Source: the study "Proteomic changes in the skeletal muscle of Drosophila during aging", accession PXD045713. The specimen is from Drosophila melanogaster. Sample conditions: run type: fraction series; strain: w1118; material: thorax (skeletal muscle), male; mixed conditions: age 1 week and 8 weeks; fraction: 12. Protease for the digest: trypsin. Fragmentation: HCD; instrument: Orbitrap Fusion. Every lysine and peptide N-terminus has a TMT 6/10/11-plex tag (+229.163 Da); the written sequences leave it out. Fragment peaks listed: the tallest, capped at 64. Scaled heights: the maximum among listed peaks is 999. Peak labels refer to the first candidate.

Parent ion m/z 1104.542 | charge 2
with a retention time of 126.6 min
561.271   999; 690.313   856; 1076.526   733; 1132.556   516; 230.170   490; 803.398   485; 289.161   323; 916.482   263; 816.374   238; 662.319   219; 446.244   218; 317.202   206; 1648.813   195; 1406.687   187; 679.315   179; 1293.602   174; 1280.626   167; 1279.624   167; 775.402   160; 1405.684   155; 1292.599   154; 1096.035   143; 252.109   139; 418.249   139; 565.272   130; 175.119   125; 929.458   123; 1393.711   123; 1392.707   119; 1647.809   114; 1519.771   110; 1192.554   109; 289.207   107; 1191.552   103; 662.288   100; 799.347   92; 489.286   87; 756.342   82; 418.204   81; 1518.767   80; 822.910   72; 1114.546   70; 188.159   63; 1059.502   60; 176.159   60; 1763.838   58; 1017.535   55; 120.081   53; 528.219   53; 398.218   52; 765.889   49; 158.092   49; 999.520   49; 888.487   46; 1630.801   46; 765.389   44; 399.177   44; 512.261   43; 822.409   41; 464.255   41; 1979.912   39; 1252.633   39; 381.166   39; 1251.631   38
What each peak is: 175.119 y1, 289.161 y3, 418.204 y4, 565.272 y5, 679.315 y6, 816.374 y7, 929.458 y8, 1076.526 y9, 1191.552 y10, 1292.599 y11, 1405.684 y12, 1518.767 y13, 1647.809 y14, 317.202 b1, 446.244 b2, 561.271 b3, 690.313 b4, 803.398 b5, 916.482 b6, 1017.535 b7, 1132.556 b8, 1279.624 b9, 1392.707 b10, 765.389 b11(2+), 822.409 b12(2+), 158.092 y1-17, 662.288 y6-17, 799.347 y7-17, 1059.502 y9-17, 999.520 b7-18, 1114.546 b8-18, 289.207 a1, 418.249 a2, 662.319 a4, 775.402 a5, 888.487 a6, 1251.631 a9, 1096.035 precursor-17(2+), 252.109 internal HN, 398.218 internal FLH, 399.177 internal HNF, 512.261 internal FLHN, 528.219 internal HNFE, 120.081 F immonium, 230.170 cleaved tag, 765.889 b11(2+) iso1, 822.910 b12(2+) iso1, 1192.554 y10 iso1, 1252.633 a9 iso1, 1280.626 b9 iso1, 1293.602 y11 iso1, 1393.711 b10 iso1, 1406.687 y12 iso1, 1519.771 y13 iso1, 1648.813 y14 iso1
Assignment: SEDEILTDFLHNFEGGR
Confidence in the match: 0.99
Molecular formula: C94[13C]4H147N24[15N]O33
Calculated mass: 2207.0698 Da
Cleavages seen: 15 of 16
Precursor neutral mass: 2207.069 Da
Residues whose order the peaks leave open: none